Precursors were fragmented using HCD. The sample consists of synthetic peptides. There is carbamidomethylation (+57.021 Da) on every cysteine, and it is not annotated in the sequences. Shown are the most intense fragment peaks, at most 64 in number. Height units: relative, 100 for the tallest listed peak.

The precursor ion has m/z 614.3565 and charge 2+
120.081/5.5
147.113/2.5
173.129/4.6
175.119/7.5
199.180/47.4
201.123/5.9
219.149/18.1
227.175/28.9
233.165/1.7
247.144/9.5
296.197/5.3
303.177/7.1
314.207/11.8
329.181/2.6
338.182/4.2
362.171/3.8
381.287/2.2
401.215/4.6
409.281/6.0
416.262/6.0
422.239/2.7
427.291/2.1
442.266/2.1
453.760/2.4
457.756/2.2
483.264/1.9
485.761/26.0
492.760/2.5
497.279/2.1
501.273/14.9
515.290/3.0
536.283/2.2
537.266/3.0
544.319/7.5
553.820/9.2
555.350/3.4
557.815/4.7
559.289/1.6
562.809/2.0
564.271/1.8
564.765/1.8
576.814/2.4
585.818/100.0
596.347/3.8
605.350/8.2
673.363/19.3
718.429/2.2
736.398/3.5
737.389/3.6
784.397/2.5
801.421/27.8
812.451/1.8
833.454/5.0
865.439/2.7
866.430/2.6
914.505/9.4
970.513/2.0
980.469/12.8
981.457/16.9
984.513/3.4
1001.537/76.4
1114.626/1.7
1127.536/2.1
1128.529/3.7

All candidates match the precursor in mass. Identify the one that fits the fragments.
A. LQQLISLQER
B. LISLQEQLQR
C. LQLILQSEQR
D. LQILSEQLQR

LISLQEQLQR, option B. A count of matched b and y ions gives 3 for A, 18 for B, 4 for C and 9 for D.

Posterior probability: 0.99
Annotation:
mz,ion
1001.537,y8
199.180,a2
227.175,b2
801.421,y6
673.363,y5
501.273,y8 2+
314.207,b3
914.505,y7
605.350,p-H2O 2+
175.119,y1
544.319,y4
303.177,y2
409.281,b4-H2O
416.262,y3
201.123,IS internal
296.197,b3-H2O
557.815,y9 2+
401.215,y6 2+
173.129,IS-CO internal
984.513,y8-NH3
555.350,b5
329.181,SLQ internal
492.760,y8-NH3 2+
784.397,y6-NH3
457.756,y7 2+
427.291,b4
442.266,ISLQ internal
812.451,b7
1114.626,y9